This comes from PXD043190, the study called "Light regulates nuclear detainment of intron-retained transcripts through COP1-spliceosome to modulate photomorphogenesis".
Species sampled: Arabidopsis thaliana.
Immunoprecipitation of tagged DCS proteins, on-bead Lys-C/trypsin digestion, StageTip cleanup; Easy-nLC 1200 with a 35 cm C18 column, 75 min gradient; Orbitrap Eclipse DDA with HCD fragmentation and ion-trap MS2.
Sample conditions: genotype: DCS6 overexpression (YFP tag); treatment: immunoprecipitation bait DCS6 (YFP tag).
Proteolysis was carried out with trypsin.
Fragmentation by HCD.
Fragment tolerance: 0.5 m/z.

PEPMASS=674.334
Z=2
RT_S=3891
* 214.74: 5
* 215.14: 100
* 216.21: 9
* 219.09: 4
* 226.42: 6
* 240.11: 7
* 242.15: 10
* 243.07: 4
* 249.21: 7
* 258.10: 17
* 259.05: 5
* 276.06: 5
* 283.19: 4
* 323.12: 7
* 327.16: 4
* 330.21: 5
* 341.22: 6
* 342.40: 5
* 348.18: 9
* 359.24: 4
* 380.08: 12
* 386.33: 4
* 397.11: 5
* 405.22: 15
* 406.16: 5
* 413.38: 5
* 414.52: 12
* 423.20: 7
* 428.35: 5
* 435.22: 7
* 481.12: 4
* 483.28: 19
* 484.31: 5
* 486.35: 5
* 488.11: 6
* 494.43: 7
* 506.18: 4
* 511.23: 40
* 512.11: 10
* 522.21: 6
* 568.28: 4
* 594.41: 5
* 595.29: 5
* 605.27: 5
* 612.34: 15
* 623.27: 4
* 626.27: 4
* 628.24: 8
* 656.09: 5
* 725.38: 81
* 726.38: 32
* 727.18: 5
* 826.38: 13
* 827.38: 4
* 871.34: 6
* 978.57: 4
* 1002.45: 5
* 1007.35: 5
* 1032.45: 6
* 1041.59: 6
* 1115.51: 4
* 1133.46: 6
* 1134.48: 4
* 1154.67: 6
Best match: SSTFVTPPQGMPV [0.99]
Mods: none
Molecular formula: C60H94N14O19S
Calculated monoisotopic mass: 1346.6540 Da
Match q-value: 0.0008
Precursor neutral mass: 1346.653 Da
Peptide ends: one end was not made by the enzyme
Assignments:
215.14: y2
628.24: y6
725.38: y7
826.38: y8
276.06: b3
423.20: b4
522.21: b5
623.27: b6
1002.45: b10
1133.46: b11
258.10: b3-H2O
405.22: b4-H2O
605.27: b6-H2O
1115.51: b11-H2O
595.29: a6
726.38: y7 isotope
827.38: y8 isotope
1134.48: b11 isotope